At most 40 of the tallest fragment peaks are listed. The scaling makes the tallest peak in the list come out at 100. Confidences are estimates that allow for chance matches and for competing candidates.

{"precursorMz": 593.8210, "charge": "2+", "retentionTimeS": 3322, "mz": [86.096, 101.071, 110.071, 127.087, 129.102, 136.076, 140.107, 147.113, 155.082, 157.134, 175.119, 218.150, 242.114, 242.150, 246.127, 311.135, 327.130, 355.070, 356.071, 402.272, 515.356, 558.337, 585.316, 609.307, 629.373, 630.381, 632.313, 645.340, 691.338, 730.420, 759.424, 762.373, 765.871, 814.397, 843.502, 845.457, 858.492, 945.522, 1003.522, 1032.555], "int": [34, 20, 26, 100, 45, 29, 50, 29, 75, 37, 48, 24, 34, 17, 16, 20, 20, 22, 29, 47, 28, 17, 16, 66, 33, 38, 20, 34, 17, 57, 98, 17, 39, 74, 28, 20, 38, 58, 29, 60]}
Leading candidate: GPSSVEDIK(+56.03)AK
P(correct): 90%
Competing matches: n/a
Modifications: propionylation on K9
Molecular formula: C51H87N13O19
Error: +2.8 ppm
Explained intensity: 48%
Cleavages seen: 9 of 10
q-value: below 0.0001
Source protein: Nucleophosmin (NPM1, P06748)
Residues: 240-250
Observed mass: 1185.627 Da
Order not shown by the fragments: G1-P2
Annotation: [(147.113, "y1+"), (218.150, "y2+"), (402.272, "y3+"), (515.356, "y4+"), (630.381, "y5+"), (759.424, "y6+"), (858.492, "y7+"), (945.522, "y8+"), (1032.555, "y9+"), (155.082, "b2+"), (242.114, "b3+"), (129.102, "y1-H2O+"), (311.135, "b4-H2O+"), (127.087, "a2+"), (86.096, "immonium L/I")]

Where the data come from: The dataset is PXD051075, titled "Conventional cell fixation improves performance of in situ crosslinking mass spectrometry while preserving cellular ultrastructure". Organisms in this study: Escherichia coli and Homo sapiens. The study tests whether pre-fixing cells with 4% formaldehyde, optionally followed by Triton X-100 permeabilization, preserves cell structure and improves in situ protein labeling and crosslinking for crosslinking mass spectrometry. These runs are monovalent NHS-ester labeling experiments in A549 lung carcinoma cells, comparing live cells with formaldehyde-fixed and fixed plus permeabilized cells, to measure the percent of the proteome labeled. Recorded for this sample: strain: A549; material: cells; treatment: no fixation; dose: 1 mM labeling reagent; time: 30 min labeling; medium: Ham's F-12K with 10% FBS. The enzyme used for digestion was trypsin. The measurements used Orbitrap Eclipse as the mass spectrometer and HCD for fragmentation.